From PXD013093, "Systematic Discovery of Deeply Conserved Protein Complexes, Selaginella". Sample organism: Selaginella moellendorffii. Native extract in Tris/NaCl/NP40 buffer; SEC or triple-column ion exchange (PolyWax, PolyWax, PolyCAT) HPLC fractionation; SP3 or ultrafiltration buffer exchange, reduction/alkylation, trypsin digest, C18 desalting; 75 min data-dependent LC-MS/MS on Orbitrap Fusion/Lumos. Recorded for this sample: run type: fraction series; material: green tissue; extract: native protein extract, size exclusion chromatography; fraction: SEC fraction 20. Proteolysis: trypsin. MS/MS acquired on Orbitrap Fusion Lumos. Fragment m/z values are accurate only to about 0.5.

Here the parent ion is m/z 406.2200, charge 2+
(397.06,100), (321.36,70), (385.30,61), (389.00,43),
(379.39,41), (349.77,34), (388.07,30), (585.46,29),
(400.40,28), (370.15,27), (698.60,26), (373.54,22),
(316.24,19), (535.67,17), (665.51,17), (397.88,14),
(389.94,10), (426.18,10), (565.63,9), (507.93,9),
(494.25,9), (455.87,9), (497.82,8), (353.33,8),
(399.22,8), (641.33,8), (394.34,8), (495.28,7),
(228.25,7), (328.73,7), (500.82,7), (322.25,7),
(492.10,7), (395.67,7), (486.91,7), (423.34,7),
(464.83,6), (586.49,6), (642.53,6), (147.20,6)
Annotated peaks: 147.20 (y_1 +K), 641.33 (y_5), 321.36 (y_5²⁺), 698.60 (y_6 +G), 349.77 (y_6²⁺), 423.34 (b_4), 665.51 (b_6 +LE), 397.06 (prec-H2O²⁺)
Likeliest peptide: LGHDLEK - 90%
Mods: none
Calculated monoisotopic mass: 810.4236 Da
Share of listed intensity explained: 35%
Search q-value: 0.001
Protein match: Alpha-1,4 glucan phosphorylase (PHS1, D8SZZ5)
Position in protein: 105-111
Neutral mass: 810.425 Da
Order taken from the database: H3-D4, L5-E6